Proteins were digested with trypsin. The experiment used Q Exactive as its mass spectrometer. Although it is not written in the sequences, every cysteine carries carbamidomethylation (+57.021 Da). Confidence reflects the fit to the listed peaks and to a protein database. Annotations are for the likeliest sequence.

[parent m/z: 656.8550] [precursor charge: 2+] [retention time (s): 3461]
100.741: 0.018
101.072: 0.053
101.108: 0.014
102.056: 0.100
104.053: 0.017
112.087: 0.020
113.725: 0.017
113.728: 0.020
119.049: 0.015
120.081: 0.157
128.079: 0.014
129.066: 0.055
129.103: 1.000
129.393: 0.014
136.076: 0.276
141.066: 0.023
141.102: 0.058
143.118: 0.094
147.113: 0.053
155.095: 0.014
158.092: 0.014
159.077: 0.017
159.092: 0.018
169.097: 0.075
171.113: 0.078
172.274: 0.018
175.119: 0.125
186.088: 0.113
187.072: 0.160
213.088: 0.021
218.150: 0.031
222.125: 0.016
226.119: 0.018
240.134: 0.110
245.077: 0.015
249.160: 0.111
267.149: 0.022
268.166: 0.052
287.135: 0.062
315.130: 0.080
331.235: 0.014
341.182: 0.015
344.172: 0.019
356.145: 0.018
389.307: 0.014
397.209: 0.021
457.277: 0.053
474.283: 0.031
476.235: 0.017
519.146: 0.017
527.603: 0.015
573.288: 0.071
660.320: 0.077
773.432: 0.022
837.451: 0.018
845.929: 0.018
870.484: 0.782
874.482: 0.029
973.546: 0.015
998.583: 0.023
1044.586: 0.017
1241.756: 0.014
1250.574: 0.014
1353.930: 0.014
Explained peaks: 101.072 = a2 | 101.108 = immonium K | 102.056 = immonium E | 112.087 = immonium R-NH3 | 129.066 = b2 | 158.092 = a3 | 159.092 = immonium W | 175.119 = y1 | 186.088 = b3 | 268.166 = int PGL | 287.135 = a4 | 315.130 = b4 | 344.172 = y2-NH3 | 397.209 = int PGLE | 474.283 = y3 | 773.432 = y6 | 870.484 = y7 | 998.583 = y8
Peptide candidates: {"GAGEKPGLEIWR": "99%"}
Modified residues: none | Molecular formula: C59H93N17O17 | Precursor error: +1.5 ppm | Share of listed intensity explained: 35% | Backbone bonds with an ion: 7 of 11